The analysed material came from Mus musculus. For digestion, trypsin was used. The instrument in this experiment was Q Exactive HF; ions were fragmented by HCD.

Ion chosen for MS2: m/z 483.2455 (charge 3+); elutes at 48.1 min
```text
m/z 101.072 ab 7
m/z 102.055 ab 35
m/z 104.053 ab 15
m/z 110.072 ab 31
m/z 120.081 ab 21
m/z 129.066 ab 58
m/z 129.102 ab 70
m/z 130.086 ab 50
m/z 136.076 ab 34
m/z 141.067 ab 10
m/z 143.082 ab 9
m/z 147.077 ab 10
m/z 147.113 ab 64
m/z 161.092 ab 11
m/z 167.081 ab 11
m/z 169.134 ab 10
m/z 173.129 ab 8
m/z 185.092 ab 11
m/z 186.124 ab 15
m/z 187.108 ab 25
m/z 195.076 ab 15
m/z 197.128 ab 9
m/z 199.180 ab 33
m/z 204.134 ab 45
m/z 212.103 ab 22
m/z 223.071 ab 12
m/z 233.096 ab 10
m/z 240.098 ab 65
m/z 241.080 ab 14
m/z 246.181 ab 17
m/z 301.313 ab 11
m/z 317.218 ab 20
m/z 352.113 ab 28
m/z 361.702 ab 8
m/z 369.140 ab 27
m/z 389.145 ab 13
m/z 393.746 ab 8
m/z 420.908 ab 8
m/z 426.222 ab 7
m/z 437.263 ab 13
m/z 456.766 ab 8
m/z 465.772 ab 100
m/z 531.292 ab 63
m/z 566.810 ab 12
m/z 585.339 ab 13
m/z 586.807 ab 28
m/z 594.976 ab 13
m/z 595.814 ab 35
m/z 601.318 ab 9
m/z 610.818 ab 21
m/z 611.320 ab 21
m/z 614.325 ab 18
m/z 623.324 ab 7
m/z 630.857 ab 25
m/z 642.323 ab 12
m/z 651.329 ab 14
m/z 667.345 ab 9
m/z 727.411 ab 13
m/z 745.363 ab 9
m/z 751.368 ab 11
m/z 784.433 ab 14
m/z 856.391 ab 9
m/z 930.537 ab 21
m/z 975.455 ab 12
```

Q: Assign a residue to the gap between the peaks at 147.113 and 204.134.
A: Gap 57.021: glycine (G), residue mass 57.021.

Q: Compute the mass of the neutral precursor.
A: M = (m/z − 1.00728) × 3 = 1446.715 Da.

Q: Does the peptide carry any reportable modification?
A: None to report.

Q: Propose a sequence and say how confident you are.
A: EQEMGSLRAELGK, probability 0.99

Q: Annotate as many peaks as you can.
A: 101.07 Imm-Q, 102.06 a1+, 104.05 Imm-M, 129.10 y1-H2O+, 130.09 y1-NH3+, 147.11 y1+, 186.12 y2-H2O+, 187.11 y2-NH3+, 204.13 y2+, 240.10 b2-H2O+, 241.08 b2-NH3+, 317.22 y3+, 369.14 b3-H2O+, 393.75 y7++, 437.26 y8++, 456.77 y9-H2O++, 465.77 y9++, 531.29 y10++, 586.81 y11-H2O++, 595.81 y11++, 651.33 y12-NH3++, 930.54 y9+

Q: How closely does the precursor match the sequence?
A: The error is +0.7 ppm relative to the theoretical m/z of 483.2452.